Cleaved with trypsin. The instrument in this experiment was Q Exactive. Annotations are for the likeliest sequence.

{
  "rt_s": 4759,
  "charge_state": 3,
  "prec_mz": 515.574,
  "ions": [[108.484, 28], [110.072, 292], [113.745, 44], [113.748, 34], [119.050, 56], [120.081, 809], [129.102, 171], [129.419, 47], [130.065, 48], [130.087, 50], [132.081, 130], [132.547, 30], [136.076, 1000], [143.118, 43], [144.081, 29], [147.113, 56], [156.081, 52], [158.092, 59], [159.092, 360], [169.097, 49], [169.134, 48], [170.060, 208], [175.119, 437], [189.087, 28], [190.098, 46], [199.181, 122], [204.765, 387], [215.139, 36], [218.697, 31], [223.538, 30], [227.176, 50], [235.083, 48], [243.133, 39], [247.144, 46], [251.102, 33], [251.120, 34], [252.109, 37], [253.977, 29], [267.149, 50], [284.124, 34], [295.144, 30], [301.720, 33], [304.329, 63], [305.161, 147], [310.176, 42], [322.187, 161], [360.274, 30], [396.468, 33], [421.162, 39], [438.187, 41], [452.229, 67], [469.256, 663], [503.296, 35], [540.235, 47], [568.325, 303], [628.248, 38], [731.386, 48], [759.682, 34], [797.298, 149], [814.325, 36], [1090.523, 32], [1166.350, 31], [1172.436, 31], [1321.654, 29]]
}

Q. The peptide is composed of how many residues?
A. A total of 11 residues.

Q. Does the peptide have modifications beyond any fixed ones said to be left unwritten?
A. No reportable modification.

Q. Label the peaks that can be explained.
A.
imm Y	136.076
imm F	120.081
y3+	469.256
y1+	175.119
imm W	159.092
y4+	568.325
imm H	110.072
y2+	322.187
b6-NH3+	797.298
y2-NH3+	305.161
y3-NH3+	452.229
y1-NH3+	158.092
internal FF-CO	267.149
y5+	731.386
internal VF	247.144
b3+	438.187
b3-NH3+	421.162
internal NH	252.109
b6+	814.325
b4-H2O++	284.124
internal FF	295.144

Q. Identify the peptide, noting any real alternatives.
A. WNHFNDYVFFR
How sure: 99%
Competing matches: none

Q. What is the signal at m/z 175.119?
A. The peak at m/z 175.119 is y1+: the last residue (R), charge 1+.

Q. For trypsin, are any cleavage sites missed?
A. Missed cleavages: none.

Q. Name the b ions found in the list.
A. b3 and b6.